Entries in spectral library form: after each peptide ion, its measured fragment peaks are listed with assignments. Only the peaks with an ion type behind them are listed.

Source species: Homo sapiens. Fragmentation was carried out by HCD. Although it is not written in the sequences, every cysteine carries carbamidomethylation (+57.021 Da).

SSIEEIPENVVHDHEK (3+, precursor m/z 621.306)
110.0724 <2> imm. H
129.1026 <5> y(1)-H2O
130.0869 <2> y(1)-NH3
147.0768 <12> a(2)
147.1132 <4> y(1)
157.0610 <2> b(2)-H2O
173.1288 <7> int(SI-CO)
175.0718 <11> b(2)
199.1081 <4> int(PE-CO)
201.1243 <3> int(SI)
215.1396 <16> int(IE-CO)
227.1030 <5> int(PE)
231.0973 <4> int(EE-CO)
241.0818 <4> int(EE-H2O)
243.1341 <16> int(IE)
258.1454 <2> y(2)-H2O
259.0929 <24> int(EE)
267.1091 <2> int(HE)
270.1452 <23> b(3)-H2O
276.1567 <3> y(2)
288.1556 <5> b(3)
341.1465 <9> int(PEN)
354.1664 <3> int(IEE-H2O)
372.1776 <18> int(IEE)
389.2021 <2> a(4)
399.1890 <2> b(4)-H2O
413.2153 <11> y(3)
417.2006 <3> b(4)
440.2160 <7> int(PENV)
459.2093 <2> int(SIEE)
485.2635 <2> int(IEEI)
489.2458 <4> y(8)(2+)
528.2385 <10> y(4)
539.2829 <3> int(PENVV)
544.7584 <2> y(9)-H2O(2+)
546.2430 <4> b(5)
553.7668 <3> y(9)(2+)
563.2832 <2> y(14)(3+)
593.2875 <11> y(10)-H2O(2+)
602.2926 <100> y(10)(2+)
647.2924 <2> y(5)-H2O
649.8254 <2> y(11)-H2O(2+)
650.3282 <3> y(11)-NH3(2+)
658.8347 <19> y(11)(2+)
665.3013 <15> y(5)
676.3412 <3> int(PENVVH)
714.3491 <6> y(12)-H2O(2+)
714.8485 <8> y(12)-NH3(2+)
723.3547 <15> y(12)(2+)
746.3577 <2> y(6)-H2O
764.3691 <15> y(6)
778.8719 <15> y(13)-H2O(2+)
787.8776 <25> y(13)(2+)
788.3786 <26> y(13)(2+) isotope
844.4203 <6> y(14)(2+)
863.4389 <4> y(7)
959.4725 <1> y(8)-H2O
977.4791 <9> y(8)
1106.5288 <6> y(9)
1185.5669 <2> y(10)-H2O
1186.5597 <3> y(10)-NH3
1203.5784 <37> y(10)
Chance of being right: 0.99